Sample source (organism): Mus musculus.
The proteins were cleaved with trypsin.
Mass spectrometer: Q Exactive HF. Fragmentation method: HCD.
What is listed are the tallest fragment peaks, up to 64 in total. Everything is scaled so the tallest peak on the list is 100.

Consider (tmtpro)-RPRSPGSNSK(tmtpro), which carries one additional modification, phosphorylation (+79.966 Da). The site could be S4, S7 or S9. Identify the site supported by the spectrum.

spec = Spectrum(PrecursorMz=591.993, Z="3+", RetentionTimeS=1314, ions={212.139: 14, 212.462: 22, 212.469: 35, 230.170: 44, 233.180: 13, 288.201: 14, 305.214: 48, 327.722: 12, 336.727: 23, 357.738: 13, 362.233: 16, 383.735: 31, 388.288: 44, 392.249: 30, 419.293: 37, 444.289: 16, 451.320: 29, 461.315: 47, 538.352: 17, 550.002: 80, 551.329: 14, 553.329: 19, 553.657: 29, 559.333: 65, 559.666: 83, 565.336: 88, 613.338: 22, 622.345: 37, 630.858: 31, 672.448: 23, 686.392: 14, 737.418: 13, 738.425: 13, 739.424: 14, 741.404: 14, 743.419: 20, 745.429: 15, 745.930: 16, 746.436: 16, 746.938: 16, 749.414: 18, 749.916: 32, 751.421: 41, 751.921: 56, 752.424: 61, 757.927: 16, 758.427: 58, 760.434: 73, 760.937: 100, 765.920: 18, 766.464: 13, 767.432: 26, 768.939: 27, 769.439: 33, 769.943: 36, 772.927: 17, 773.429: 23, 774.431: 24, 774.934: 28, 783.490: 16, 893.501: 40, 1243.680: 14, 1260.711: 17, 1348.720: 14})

The ions y4 at 739.424 and y6 at 893.501 fit S4 and not S7. The modification must be on S4, not on S9, to fit y2 at 538.352, y4 at 739.424 and y6 at 893.501. The site is S4, and the peptide is written (tmtpro)-RPRS(ph)PGSNSK(tmtpro).

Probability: 99%
Assignments: 305.21 [intact tag] | 357.74 [b3²⁺] | 392.25 [b4-H3PO4²⁺] | 451.32 [y1] | 461.32 [b1] | 538.35 [y2] | 559.33 [p-H3PO4³⁺] | 559.67 [p-H3PO4³⁺ 13C] | 613.34 [b9-H3PO4²⁺] | 739.42 [y4] | 783.49 [b4-H3PO4] | 893.50 [y6]